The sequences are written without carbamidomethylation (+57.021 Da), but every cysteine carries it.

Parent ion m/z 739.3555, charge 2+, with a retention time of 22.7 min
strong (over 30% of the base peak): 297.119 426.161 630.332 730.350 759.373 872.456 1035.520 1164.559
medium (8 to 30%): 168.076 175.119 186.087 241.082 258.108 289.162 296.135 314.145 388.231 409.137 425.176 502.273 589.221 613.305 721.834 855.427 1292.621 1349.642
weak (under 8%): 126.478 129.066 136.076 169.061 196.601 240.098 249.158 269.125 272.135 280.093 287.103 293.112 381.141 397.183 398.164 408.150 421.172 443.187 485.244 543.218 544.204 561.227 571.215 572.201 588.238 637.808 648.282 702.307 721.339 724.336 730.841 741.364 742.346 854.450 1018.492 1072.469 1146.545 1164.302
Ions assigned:
- y6, 759.373
- y7, 872.456
- y8, 1035.520
- b3-NH3, 297.119
- y5, 630.332
- y9, 1164.559
- b4-NH3, 426.161
- prec-H2O++, 730.350
- y4, 502.273
- y2, 289.162
- b2-H2O, 168.076
- internal QE, 258.108
- y10, 1292.621
- b2, 186.087
- y11, 1349.642
- b3, 314.145
- b5-NH3, 589.221
- b4-H2O, 425.176
- y1, 175.119
- b3-H2O, 296.135
- y7-NH3, 855.427
- y5-NH3, 613.305
- y3, 388.231
- b2-NH3, 169.061
- y9-H2O, 1146.545
- y4-NH3, 485.244
- internal QEY, 421.172
- immonium Y, 136.076
- internal QE-H2O, 240.098
- b5-H2O, 588.238
- y6-H2O, 741.364
- y2-NH3, 272.135
- y6-NH3, 742.346
- y10-H2O++, 637.808
- b6-NH3, 702.307
- b4, 443.187
- y8-NH3, 1018.492
- b9-H2O, 1072.469
- prec-NH3++, 730.841
- y7-H2O, 854.450
- internal EY, 293.112
Putative peptide: QGQEYLEQNVNR [99%]
Modified residues: none; Molecular formula: C61H96N20O23; Precursor error: +0.5 ppm; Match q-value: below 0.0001; Precursor neutral mass: 1476.696 Da

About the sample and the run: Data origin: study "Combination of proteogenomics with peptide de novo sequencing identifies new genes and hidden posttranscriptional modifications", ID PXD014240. The sample comes from Sordaria macrospora. Conditions of this sample: strain: R19027 (wild type); genotype: wild type; genome: PRJNA391581; material: mycelium; time: 7 days; medium: BMM liquid medium; method: trypsin digestion, pH 8. The digesting enzyme was trypsin.